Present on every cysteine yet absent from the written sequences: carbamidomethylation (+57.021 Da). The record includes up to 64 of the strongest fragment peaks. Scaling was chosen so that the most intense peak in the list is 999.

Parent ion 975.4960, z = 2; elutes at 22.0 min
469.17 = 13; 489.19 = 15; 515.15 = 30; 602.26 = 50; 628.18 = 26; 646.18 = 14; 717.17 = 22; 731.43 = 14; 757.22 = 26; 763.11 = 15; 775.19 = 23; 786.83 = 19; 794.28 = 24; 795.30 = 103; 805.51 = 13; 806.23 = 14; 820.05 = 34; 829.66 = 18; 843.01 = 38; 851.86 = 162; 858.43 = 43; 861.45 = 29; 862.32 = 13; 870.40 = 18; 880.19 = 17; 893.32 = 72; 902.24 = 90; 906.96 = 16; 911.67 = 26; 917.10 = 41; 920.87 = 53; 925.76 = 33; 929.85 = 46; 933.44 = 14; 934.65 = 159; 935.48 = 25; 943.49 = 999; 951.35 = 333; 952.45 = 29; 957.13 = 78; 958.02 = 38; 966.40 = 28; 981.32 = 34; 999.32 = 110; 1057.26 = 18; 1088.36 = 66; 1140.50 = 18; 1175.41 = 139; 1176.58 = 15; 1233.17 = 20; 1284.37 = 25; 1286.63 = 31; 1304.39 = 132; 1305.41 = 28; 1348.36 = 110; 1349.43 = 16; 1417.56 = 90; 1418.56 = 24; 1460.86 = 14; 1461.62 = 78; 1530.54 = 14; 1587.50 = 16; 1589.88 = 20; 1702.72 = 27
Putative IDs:
- M[Oxidation]SGAGLIESHPHDIQITK, probability 99%
Molecular formula: C83H136N24O28S
Monoisotopic mass: 1948.9677 Da
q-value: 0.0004
From protein: Inosine-5'-monophosphate dehydrogenase (guaB, A0A2T5IIF9)
Residues: 468-485
Organism: Trichococcus patagoniensis
Observed mass: 1948.977 Da
Marked peaks:
602.26	y5
717.17	y6
951.35	y8
1088.36	y9
1175.41	y10
1304.39	y11
1417.56	y12
794.28	y14(2+)
858.43	y16(2+)
646.18	b7
775.19	b8
999.32	b10
1348.36	b13
1461.62	b14
795.30	b15(2+)
1702.72	b16
851.86	b16(2+)
1286.63	y11-H2O
515.15	b6-H2O
628.18	b7-H2O
757.22	b8-H2O
981.32	b10-H2O
902.24	b17(2+) or y17(2+)
966.40	parent-H2O(2+)
952.45	y8 iso1
1176.58	y10 iso1
1305.41	y11 iso1
1349.43	b13 iso1
1418.56	y12 iso1

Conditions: Species sampled: Trichococcus patagoniensis. Experimental condition: strain: DSM 18806T; material: cells; treatment: growth at 30 °C; extract: French press lysate, in-gel tryptic digest; fraction: gel slice b. enzyme=trypsin. Setup: LTQ Orbitrap, CID. Expect fragment mass errors of up to 0.5 m/z.